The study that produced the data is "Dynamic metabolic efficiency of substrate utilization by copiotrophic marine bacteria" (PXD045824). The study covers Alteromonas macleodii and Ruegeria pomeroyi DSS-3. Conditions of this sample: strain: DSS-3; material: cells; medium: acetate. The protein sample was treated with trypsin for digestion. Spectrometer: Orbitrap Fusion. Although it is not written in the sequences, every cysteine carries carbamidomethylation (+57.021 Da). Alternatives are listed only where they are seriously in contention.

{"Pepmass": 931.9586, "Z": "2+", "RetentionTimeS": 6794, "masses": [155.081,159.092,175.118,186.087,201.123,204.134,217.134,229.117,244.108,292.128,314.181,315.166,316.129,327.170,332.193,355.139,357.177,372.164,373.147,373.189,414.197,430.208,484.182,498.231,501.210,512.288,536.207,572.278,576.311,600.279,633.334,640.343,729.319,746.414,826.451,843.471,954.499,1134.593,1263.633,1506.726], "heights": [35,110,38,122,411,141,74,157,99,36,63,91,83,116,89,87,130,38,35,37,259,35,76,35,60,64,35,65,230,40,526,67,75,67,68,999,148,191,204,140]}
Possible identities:
* DIQGWEYQPLGPFQGK | very high, 99%
Molecular formula: C87H123N21O25; Calculated monoisotopic mass: 1861.8999 Da; Bond coverage: 11 of 15; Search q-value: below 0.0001; Species: Ruegeria pomeroyi; Precursor neutral mass: 1861.903 Da; Order taken from the database: D1-I2, Y7-Q8, P12-F13, G15-K16
Matched peaks: {"y2": 204.134, "y3": 332.193, "y5": 576.311, "y6": 633.334, "y7": 746.414, "y8": 843.471, "y10": 1134.593, "y11": 1263.633, "y13": 1506.726, "b2": 229.117, "b3": 357.177, "b4": 414.197, "b5": 600.279, "b6": 729.319, "y3-18": 314.181, "y3-17": 315.166, "y8-17": 826.451, "y9-17": 954.499, "a2": 201.123, "a5": 572.278, "GP internal": 155.081, "QG internal": 186.087, "GW internal": 244.108, "YQ internal": 292.128, "WE internal": 316.129, "QGW internal": 372.164, "PFQ internal": 373.189, "GPFQ internal": 430.208, "QGWE internal": 501.210, "PLGPF internal": 512.288, "PLGPFQ internal": 640.343, "immonium W": 159.092}